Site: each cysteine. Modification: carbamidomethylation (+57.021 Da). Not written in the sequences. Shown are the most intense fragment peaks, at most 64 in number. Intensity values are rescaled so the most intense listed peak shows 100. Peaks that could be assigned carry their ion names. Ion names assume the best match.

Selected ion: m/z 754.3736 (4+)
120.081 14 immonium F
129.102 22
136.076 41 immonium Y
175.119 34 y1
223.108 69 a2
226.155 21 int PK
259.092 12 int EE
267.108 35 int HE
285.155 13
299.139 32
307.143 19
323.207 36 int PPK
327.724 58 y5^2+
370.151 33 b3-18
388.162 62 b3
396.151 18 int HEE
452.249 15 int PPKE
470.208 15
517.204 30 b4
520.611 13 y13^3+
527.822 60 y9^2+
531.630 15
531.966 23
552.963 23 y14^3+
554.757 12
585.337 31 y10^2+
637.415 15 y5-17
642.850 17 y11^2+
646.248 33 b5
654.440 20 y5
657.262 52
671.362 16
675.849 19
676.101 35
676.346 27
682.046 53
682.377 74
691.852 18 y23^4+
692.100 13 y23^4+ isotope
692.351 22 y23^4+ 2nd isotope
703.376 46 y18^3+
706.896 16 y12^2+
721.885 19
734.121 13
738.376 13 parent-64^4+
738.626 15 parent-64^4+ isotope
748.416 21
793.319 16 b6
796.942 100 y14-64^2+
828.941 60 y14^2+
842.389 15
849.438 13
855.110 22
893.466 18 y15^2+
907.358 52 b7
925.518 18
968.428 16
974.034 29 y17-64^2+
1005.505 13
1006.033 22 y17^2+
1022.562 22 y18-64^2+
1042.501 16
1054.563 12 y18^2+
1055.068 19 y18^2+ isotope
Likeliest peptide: SYHEEFNPPKEPM[Oxidation]KDDITGEPLIRR (confidence 0.99)
Theoretical neutral mass: 3013.4604 Da
Precursor error: +1.6 ppm
Share of listed intensity explained: 67%
From protein: Adenylate kinase 2, mitochondrial (AK2, P54819)
Stretches of unproven order: S1-Y2, P9-K10, I17-E20, P21-R24

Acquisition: Species of origin: Homo sapiens. Experimental condition: clinical group: histologically normal; time: fetal; material: ovary; extract: basic reversed-phase peptide fractionation; method: basic reversed-phase fractionation, LTQ Orbitrap Elite; fraction: 02. The enzyme used for digestion was trypsin. The fragments were produced by HCD.